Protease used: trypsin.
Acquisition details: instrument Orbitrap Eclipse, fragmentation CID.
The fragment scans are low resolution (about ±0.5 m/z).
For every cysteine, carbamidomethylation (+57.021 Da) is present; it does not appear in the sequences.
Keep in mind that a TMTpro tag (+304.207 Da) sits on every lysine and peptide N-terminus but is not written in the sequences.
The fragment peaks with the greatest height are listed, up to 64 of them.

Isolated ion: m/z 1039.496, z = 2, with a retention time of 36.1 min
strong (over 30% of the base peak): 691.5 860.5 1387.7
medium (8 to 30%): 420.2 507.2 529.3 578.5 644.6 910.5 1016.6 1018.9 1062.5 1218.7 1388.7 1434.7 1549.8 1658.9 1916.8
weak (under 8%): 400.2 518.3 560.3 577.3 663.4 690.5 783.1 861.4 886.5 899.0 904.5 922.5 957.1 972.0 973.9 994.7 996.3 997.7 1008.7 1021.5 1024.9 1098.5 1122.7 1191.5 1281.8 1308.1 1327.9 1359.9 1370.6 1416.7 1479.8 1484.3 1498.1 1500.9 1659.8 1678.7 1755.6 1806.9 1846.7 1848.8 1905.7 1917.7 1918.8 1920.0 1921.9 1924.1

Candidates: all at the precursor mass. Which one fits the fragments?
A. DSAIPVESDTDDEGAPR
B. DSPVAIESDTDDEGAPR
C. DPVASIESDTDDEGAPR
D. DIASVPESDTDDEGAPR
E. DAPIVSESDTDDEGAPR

Choice A, DSAIPVESDTDDEGAPR. The matched b and y ions number 19 for A, 15 for B, 14 for C, 16 for D and 14 for E.

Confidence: very high, 99%
Fragment matches: y4 = 400.2, b1 = 420.2, b2 = 507.2, y5 = 529.3, b3-H2O = 560.3, b3 = 578.5, b4 = 691.5, y8 = 860.5, y8 13C = 861.4, b7 = 1016.6, y10 = 1062.5, y11 = 1191.5, b9 = 1218.7, y13-NH3 = 1370.6, y13 = 1387.7, y13 13C = 1388.7, b11 = 1434.7, b12 = 1549.8, y16 = 1658.9, y16 13C = 1659.8, b13 = 1678.7, b15 = 1806.9